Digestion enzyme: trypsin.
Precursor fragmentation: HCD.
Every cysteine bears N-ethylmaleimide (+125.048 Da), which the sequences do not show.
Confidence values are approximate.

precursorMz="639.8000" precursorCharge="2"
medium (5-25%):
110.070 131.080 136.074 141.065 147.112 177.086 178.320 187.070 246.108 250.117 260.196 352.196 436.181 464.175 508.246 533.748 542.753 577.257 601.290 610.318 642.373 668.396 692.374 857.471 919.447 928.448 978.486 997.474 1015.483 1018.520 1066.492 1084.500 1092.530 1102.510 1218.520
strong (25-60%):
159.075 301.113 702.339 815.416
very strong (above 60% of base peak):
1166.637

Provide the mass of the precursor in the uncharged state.
In daltons, 1277.585, from (m/z − 1.00728) × 2.

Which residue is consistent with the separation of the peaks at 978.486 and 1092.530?
Spacing 114.044 -> asparagine (N), residue mass 114.043.

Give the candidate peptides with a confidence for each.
{"ADNYLTHLSSAS": 0.99}

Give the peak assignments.
y2 (177.086) | y6 (601.290) | y7 (702.339) | y8 (815.416) | y9 (978.486) | y10 (1092.530) | b2 (187.070) | b3 (301.113) | b4 (464.175) | b5 (577.257) | b8 (928.448) | b9 (1015.483) | b9++ (508.246) | b10 (1102.510) | y3-H2O (246.108) | b9-H2O (997.474) | b10-H2O (1084.500) | b10-H2O++ (542.753) | a2 (159.075) | a4 (436.181) | internal LTH (352.196) | immonium H (110.070) | immonium Y (136.074)

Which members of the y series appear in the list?
y2, y6, y7, y8, y9 and y10.

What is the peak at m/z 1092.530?
m/z 1092.530 is y10: the last 10 residues (NYLTHLSSAS), charge 1+.

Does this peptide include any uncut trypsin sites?
Zero.

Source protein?
RHTO0S14e04632g1_1 (RHTO0S_14e04632g, A0A061BKI0, Rhodotorula toruloides), residues 301 to 312; the same sequence is also encoded elsewhere (other genes: 2).